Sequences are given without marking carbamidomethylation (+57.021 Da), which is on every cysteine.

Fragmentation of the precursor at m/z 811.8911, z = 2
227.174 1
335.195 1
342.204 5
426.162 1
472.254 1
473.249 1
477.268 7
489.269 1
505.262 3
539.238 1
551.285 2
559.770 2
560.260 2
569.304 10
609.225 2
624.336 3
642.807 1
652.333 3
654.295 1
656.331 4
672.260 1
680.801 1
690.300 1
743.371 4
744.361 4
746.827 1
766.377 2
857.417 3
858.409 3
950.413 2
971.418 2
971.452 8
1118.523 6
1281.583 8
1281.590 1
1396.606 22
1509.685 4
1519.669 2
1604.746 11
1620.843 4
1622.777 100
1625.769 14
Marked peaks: 335.195 is y3 +STK, 472.254 is y4 +H, 569.304 is y5 +P, 656.331 is y6 +S, 743.371 is y7 +S, 857.417 is y8 +N, 971.452 is y9 +N, 1118.523 is y10 +F, 559.770 is y10²⁺, 1281.583 is y11 +Y, 1396.606 is y12 +D, 1509.685 is y13 +I, 227.174 is b2 +LI, 342.204 is b3 +D, 505.262 is b4 +Y, 652.333 is b5 +F, 766.377 is b6 +N, 551.285 is y5-H2O, 690.300 is y12-NH3²⁺, 746.827 is y13-NH3²⁺, 950.413 is b8-NH3, 477.268 is a4, 624.336 is a5, 1622.777 is parent
Putative IDs: {"LIDYFNNSSPHSTK": 0.99}
Mods: none
Formula: C72H107N19O24
Mass error: -3.7 ppm
From protein: Putative PAS/PAC sensor protein (Amuc_1516, B2ULF0)
Location: 493-506
Protein's organism: Akkermansia muciniphila
Stretches of unproven order: S12-K14

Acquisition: Sample: Akkermansia muciniphila ATCC BAA-835. Sample conditions: strain: ATCC BAA-835; treatment: monoculture; medium: BHI base medium; material: cell pellet; time: 24 h. Proteins were digested with trypsin. The data come from timsTOF Pro.